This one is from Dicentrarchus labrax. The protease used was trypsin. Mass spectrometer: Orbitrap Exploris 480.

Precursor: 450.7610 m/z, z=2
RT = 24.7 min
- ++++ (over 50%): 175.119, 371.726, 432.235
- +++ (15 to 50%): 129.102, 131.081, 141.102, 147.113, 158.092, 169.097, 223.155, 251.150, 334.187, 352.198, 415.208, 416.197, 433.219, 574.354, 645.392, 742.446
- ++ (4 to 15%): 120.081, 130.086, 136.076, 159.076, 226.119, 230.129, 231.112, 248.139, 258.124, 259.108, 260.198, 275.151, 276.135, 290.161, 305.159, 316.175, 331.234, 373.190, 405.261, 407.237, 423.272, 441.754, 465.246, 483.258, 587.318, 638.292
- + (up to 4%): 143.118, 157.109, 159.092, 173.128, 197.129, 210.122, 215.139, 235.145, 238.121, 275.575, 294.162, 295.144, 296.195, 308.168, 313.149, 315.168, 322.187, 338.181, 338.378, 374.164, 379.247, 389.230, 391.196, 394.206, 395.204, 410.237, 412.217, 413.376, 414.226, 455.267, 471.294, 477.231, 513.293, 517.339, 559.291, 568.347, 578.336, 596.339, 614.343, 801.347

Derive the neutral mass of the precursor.
A neutral mass of 899.507 Da follows from (m/z − 1.00728) × 2.

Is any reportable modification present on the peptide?
No, none to report.

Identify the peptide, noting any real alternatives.
GTPAGSVALK [confident, 99%]

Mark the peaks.
147.113 -> y1, 260.198 -> y2, 331.234 -> y3, 517.339 -> y5, 574.354 -> y6, 645.392 -> y7, 742.446 -> y8, 371.726 -> y8^2+, 159.076 -> b2, 129.102 -> y1-H2O, 130.086 -> y1-NH3, 238.121 -> b3-H2O, 131.081 -> a2, 441.754 -> parent-H2O^2+, 226.119 -> internal PAG, 313.149 -> internal PAGS, 315.168 -> internal AGSV, 412.217 -> internal PAGSV, 483.258 -> internal PAGSVA
Probable second peptide in the scan: VYGADYGR/2 at m/z 450.71, with 175.119 -> y1, 391.196 -> b4, 395.204 -> y3, 638.292 -> y6, 801.347 -> y7